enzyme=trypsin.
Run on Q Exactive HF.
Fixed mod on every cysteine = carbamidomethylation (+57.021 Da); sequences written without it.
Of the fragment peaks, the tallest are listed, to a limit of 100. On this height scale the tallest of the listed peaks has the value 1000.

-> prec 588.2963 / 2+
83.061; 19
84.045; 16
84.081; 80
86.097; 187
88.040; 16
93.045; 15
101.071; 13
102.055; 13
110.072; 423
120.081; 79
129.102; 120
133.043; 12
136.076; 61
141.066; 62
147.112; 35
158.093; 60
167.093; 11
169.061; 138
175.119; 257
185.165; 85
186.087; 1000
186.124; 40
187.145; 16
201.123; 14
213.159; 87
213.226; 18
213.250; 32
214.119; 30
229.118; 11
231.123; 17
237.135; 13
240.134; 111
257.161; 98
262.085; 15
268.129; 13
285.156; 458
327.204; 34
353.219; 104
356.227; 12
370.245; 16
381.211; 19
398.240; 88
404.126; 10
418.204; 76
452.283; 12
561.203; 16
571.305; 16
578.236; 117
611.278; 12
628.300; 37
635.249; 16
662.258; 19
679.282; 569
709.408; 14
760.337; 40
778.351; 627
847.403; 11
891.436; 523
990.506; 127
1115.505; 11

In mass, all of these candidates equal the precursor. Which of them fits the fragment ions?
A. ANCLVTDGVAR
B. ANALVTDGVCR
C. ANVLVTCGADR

C, ANVLVTCGADR. In terms of matched b and y ions, the counts are 3 for A, 3 for B and 10 for C.

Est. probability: 99%
Assignments: {"86.097": "immonium L/I", "88.040": "immonium D", "133.043": "immonium C(cam)", "158.093": "a2", "169.061": "b2-NH3", "175.119": "y1", "185.165": "VL-CO internal", "186.087": "b2", "186.124": "NV-CO internal", "201.123": "VT internal", "213.159": "VL internal", "214.119": "NV internal", "257.161": "a3", "262.085": "TC internal", "268.129": "b3-NH3", "285.156": "b3", "327.204": "NVL internal", "370.245": "a4", "381.211": "b4-NH3", "398.240": "b4", "404.126": "CGAD internal", "418.204": "y4", "561.203": "y5-NH3", "578.236": "y5", "662.258": "y6-NH3", "679.282": "y6", "760.337": "y7-H2O", "778.351": "y7", "891.436": "y8", "990.506": "y9"}